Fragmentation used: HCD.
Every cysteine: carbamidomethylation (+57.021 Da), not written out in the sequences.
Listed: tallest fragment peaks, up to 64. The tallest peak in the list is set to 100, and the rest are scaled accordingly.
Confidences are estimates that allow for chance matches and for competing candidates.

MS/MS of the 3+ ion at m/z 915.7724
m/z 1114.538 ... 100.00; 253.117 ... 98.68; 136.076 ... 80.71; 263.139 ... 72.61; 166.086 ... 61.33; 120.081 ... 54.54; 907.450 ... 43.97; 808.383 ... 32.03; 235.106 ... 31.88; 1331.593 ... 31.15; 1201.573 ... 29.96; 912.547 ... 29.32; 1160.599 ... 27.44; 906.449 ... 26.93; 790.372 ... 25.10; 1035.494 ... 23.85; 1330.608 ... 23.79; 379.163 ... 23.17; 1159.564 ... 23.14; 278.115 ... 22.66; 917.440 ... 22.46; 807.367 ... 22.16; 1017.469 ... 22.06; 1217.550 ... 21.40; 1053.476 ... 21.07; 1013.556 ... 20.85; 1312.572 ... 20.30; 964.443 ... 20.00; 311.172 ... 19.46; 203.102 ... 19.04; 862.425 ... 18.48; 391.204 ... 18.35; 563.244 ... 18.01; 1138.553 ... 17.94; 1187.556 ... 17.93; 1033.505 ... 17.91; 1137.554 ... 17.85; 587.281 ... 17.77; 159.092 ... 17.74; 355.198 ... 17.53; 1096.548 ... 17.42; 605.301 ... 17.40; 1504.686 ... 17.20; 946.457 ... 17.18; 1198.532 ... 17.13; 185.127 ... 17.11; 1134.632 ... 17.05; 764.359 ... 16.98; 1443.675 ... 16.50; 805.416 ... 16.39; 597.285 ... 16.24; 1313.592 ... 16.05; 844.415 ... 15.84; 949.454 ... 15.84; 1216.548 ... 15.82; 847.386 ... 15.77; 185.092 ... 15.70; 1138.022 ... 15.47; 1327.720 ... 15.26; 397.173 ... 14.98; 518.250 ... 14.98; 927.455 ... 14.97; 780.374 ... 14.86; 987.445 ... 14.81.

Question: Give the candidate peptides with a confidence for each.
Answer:
1. TTSGYAGGLSSAYGGLTSPGLSYSLGSSF - 99%

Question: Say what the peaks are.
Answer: 120.081 imm(F), 136.076 imm(Y), 166.086 y1, 185.092 b2-H2O, 203.102 b2, 235.106 y2-H2O, 253.117 y2, 278.115 int. YGG, 355.198 int. SPGL, 379.163 y4-H2O, 397.173 y4, 563.244 b6-H2O, 597.285 y6, 790.372 b9-H2O, 808.383 b9, 847.386 y8, 964.443 b11-H2O, 1017.469 y10, 1035.494 b12-H2O, 1053.476 b12, 1096.548 y11-H2O, 1114.538 y11, 1198.532 b13-H2O, 1201.573 y12, 1216.548 b13, 1217.550 b13 isotope, 1312.572 b15-H2O, 1330.608 b15, 1443.675 b16